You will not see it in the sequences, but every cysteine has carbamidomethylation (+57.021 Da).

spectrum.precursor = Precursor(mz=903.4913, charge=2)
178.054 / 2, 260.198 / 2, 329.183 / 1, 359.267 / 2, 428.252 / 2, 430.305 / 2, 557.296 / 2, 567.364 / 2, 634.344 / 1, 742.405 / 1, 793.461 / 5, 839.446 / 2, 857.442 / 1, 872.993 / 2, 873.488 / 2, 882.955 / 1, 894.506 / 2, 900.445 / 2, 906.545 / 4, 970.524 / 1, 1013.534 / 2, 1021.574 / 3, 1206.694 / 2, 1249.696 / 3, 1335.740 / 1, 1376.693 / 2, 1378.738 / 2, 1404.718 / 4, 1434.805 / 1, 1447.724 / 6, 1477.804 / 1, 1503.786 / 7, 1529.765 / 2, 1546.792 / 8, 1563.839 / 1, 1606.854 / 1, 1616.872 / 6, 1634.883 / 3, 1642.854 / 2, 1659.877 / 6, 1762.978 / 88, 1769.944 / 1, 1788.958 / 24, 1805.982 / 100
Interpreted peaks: y2 +LK 260.20, y3 +V 359.27, y4 +A 430.31, y5 +H 567.36, y7 +PE 793.46, y8 +L 906.55, y9 +D 1021.57, y11 +GK(+43.01) 1249.70, y12 +E 1378.74, y13 +V 1477.80, y14 +E 1606.85, y15 2+ +A 839.45, b3 +KAE 329.18, b4 +V 428.25, b5 +E 557.30, b8 +GK(+43.01)D 900.45, b9 +L 1013.53, b12 +PEH 1376.69, b13 +A 1447.72, b14 +V 1546.79, b15 +L 1659.88, b14-NH3 1529.77, b15-NH3 1642.85, precursor 1805.98
Assignment: KAEVEGK(+43.01)DLPEHAVLK
Assignment confidence: 0.85
Elemental formula: C79H132N22O26
Mass error: -0.1 ppm
Source protein: Heterogeneous nuclear ribonucleoprotein U (HNRNPU, Q00839)
Residues: 620-635
Taxon: Homo sapiens
Order not fixed by the main ion series: G6-K7, P10-E11

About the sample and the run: The biological material was derived from Homo sapiens. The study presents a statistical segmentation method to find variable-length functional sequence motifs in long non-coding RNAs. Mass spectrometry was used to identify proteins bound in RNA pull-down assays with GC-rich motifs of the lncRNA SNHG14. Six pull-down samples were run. Proteolysis was carried out with trypsin. MS/MS acquired on Orbitrap Exploris 480. Fragments with a clear isotope pattern were recalculated as singly charged ions.